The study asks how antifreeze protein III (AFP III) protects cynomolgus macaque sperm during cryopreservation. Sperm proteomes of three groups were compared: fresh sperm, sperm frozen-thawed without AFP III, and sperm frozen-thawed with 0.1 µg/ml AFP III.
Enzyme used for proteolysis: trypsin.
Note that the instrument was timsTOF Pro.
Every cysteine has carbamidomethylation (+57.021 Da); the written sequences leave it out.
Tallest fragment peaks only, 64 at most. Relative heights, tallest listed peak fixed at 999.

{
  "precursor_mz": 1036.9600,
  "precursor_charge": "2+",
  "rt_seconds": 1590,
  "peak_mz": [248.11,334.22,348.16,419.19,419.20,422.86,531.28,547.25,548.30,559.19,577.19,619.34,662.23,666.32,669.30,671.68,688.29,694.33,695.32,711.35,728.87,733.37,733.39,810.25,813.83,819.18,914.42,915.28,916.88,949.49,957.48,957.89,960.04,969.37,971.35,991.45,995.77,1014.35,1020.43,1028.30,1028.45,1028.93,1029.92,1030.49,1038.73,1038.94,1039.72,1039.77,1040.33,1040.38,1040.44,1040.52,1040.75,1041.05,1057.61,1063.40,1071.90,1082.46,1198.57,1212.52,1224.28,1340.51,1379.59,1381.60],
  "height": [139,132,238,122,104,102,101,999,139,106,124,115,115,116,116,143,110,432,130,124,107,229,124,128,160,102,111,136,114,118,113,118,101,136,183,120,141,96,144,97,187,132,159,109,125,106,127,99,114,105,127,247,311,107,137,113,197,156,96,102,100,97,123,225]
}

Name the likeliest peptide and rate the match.
[-17.0265]-QHVAQFCDIEENATNVSK [very high]

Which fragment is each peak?
- b3, 348.16
- b4, 419.20
- y5-17, 531.28
- b5, 547.25
- y5, 548.30
- y6, 619.34
- b6, 694.33
- y7, 733.39
- b14^2, 813.83
- b8, 969.37
- y9, 991.45
- prec-17^2, 1028.45
- b9, 1082.46
- y12, 1379.59